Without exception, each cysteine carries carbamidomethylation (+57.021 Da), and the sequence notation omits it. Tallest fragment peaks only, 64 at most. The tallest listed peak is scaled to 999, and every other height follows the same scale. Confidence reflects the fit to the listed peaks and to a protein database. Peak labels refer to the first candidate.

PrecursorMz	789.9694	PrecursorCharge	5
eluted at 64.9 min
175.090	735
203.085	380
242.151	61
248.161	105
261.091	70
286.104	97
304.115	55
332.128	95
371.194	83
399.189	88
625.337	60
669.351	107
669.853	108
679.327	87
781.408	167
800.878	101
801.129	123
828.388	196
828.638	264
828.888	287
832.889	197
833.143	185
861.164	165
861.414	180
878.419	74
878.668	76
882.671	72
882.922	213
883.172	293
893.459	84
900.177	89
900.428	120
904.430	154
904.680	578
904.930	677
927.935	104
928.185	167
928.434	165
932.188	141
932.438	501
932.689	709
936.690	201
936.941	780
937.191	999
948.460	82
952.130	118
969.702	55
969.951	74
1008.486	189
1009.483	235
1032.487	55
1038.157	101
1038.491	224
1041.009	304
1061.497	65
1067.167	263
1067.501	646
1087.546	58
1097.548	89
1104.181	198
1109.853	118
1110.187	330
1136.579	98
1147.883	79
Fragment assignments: a(2) = 175.090, b(2) = 203.085, y(2) = 248.161, int ESS-H2O = 286.104, int ESS = 304.115, b(3) = 332.128, int QEL = 371.194, y(11)^2 = 625.337, y(6) = 679.327, y(8) = 893.459, y(9) = 1008.486, y(9) iso1 = 1009.483, y(18)-NH3^2 = 1032.487, y(27)^3 = 1038.157, y(27)^3 iso1 = 1038.491, y(18)^2 = 1041.009, y(28)^3 = 1067.167, y(28)^3 iso1 = 1067.501, y(19)^2 = 1097.548, y(29)^3 = 1109.853, y(29)^3 iso1 = 1110.187, y(10) = 1136.579
Candidate: AMESSIQSSGDHQEQHISVQEMQELKDTLSQSETK (0.90)
Mods: none
Elemental formula: C160H261N47O65S2
Theoretical neutral mass: 3944.8004 Da
Order taken from the database: A1-M2, S4-I6, S9-H16, S18-E24, T28-L29, S30-E33, T34-K35

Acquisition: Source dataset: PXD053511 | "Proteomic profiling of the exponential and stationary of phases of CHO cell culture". Sample origin: Cricetulus griseus. Conditions of this sample: strain: CHO-K1GS (non-antibody producing); material: cell pellet; medium: CD FortiCHO with 4 mM L-glutamine; treatment: cycloheximide before harvest; dose: 100 µg/ml for 5 min; time: 96 h (exponential phase). The digestion used trypsin. Acquisition: HCD on Orbitrap Eclipse.